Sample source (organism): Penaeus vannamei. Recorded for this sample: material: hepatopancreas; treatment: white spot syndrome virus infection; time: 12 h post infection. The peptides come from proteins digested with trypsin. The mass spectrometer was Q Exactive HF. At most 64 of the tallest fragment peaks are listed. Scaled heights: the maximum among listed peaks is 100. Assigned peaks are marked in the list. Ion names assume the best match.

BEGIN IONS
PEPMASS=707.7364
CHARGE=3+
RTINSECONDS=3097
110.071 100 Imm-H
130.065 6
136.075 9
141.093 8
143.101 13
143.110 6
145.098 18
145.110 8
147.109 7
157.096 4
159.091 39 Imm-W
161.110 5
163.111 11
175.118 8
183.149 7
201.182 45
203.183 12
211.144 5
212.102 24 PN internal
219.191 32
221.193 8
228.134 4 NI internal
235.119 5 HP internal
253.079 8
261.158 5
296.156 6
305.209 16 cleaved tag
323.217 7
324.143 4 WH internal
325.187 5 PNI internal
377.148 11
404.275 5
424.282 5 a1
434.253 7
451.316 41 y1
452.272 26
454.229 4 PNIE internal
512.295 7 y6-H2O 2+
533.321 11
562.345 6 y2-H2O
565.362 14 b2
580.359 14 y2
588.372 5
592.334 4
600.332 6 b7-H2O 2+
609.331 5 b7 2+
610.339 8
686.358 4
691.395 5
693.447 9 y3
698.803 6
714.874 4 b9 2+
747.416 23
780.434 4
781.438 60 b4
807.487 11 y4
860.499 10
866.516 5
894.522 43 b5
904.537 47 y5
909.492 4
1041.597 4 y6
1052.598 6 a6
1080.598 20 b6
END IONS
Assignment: [+304.2054]-FITDIWHPNIEK[+304.2054]
Confidence: firm
Other candidates: none
PTMs: an iTRAQ 8-plex tag on the N-terminus and an iTRAQ 8-plex tag on K12; Chemical formula: C86[13C]14H153N23[15N]2O25; Intensity explained: 57%; Backbone bonds with an ion: 9 of 11; Observed mass: 2120.187 Da